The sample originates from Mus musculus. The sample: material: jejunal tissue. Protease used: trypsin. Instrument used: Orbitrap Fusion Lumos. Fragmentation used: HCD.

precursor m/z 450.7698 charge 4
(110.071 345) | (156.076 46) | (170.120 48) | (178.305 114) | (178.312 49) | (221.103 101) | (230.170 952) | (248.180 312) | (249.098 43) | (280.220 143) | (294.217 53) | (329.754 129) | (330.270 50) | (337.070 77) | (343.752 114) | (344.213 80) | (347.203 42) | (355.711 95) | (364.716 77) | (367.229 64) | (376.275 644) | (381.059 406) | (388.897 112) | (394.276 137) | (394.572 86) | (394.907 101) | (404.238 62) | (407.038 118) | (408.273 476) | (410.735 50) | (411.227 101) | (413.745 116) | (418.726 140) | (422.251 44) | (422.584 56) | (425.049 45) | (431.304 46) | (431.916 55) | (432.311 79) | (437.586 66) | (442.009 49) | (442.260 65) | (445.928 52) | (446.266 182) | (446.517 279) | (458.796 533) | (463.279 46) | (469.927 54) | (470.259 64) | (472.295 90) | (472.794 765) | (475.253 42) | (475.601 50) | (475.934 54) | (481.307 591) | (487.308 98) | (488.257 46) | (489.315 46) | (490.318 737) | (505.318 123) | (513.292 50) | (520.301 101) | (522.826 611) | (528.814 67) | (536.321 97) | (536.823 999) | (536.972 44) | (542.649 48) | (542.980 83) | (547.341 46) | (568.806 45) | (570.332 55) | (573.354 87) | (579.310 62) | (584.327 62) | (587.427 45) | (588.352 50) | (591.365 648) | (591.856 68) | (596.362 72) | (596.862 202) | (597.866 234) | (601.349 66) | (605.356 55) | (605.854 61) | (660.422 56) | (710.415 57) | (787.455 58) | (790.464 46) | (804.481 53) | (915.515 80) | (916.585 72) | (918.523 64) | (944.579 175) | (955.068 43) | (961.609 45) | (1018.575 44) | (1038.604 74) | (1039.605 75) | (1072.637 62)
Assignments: [(536.823, "b5++"), (230.170, "cleaved tag"), (472.794, "b4++"), (490.318, "y2"), (591.365, "y3"), (376.275, "y1"), (408.273, "b3++"), (110.071, "imm H"), (446.517, "parent-NH3++++"), (446.266, "parent-H2O++++"), (944.579, "b4"), (343.752, "b2++"), (355.711, "y4-H2O++"), (573.354, "y3-H2O"), (364.716, "y4++"), (916.585, "a4"), (437.586, "b7+++"), (1072.637, "b5"), (605.854, "b6++ M+1"), (710.415, "y4-H2O"), (605.356, "b6++"), (475.934, "b8+++ M+1"), (294.217, "b1++"), (475.601, "b8+++"), (587.427, "b1")]
Proposed peptide: (tmt)-K(tmt)VEEQHTNK(tmt), probability 0.99
Modifications: a TMT 6/10/11-plex tag on the N-terminus, a TMT 6/10/11-plex tag on K1 and a TMT 6/10/11-plex tag on K9 | Molecular formula: C70[13C]12H137N18[15N]3O23 | Monoisotopic mass: 1799.0510 Da | Matched intensity: 48% | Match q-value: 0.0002 | From protein: Acyl-coenzyme A thioesterase 13 (Acot13, Q9CQR4) | Taxon: Mus musculus | Precursor neutral mass: 1799.050 Da